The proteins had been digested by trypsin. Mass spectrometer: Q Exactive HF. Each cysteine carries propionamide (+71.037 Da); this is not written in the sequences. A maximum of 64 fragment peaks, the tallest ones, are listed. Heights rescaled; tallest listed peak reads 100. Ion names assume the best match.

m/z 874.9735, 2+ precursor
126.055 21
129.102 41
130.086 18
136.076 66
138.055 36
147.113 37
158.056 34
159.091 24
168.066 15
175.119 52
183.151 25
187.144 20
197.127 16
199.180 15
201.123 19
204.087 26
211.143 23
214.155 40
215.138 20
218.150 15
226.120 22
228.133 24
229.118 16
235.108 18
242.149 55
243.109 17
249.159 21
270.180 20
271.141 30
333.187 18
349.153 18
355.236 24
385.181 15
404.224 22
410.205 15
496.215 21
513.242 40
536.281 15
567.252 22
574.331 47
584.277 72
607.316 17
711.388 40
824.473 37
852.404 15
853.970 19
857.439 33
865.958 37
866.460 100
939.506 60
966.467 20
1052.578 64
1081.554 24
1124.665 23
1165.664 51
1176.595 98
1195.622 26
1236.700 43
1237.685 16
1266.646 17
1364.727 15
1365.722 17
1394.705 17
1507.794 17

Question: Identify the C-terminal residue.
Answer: Arginine, i.e. R.

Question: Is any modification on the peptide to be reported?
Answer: Yes. On the peptide: carbamylation on the N-terminus.

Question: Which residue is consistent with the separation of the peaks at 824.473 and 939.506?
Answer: Observed difference: 115.033. Matching residue: aspartate (D). Residue mass: 115.027.

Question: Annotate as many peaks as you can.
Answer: 175.119 y1 +R, 333.187 y3 +SA, 404.224 y4 +A, 574.331 y6 +GL, 711.388 y7 +H, 824.473 y8 +L, 939.506 y9 +D, 1052.578 y10 +L, 1165.664 y11 +L, 1236.700 y12 +A, 158.056 b1 +(+43.01)-N, 271.141 b2 +L, 385.181 b3 +N, 513.242 b4 +Q, 584.277 b5 +A, 496.215 b4-NH3, 567.252 b5-NH3, 865.958 parent-H2O²⁺, 866.460 parent-NH3²⁺, 201.123 internal-LD-CO, 228.133 internal-LN, 229.118 internal-LD, 242.149 internal-GLA, 243.109 internal-NQ

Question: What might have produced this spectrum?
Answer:
#1 (+43.01)-NLNQALLDLHGLASAR, probability 85%

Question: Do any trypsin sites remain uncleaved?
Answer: Zero missed sites.